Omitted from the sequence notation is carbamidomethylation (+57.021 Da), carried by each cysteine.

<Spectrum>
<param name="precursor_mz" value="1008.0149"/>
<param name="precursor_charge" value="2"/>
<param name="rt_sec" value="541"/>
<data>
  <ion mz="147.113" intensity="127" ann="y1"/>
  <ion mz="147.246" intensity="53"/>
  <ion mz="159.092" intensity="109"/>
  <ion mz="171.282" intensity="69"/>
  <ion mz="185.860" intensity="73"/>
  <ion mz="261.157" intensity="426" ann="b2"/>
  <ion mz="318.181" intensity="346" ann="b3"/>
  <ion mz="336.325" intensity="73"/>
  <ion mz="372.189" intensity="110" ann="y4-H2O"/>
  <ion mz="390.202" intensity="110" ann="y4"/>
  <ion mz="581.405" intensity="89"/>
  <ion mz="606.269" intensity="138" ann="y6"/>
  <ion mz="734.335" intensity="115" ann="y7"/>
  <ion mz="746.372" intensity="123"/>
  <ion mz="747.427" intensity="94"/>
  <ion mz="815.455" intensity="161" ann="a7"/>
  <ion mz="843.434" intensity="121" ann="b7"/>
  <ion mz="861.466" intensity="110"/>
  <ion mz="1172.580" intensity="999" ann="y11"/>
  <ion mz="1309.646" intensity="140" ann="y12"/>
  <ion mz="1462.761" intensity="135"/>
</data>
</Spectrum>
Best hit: IFGLQFHPEVIQSEEGGK, 0.90
Modifications: none
Formula: C92H139N23O28
Theoretical neutral mass: 2014.0160 Da
Precursor error: -0.4 ppm
Bonds covered: 8 of 17
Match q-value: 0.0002
Protein: GMP synthase [glutamine-hydrolyzing] (guaA, Q9ZKG4)
Position in protein: 157-174
Organism: Helicobacter pylori
Order taken from the database: I1-F2, L4-F6, P8-I11, S13-E14, E15-G17

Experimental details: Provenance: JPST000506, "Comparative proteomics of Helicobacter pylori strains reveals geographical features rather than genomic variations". Digestion of the proteins employed trypsin.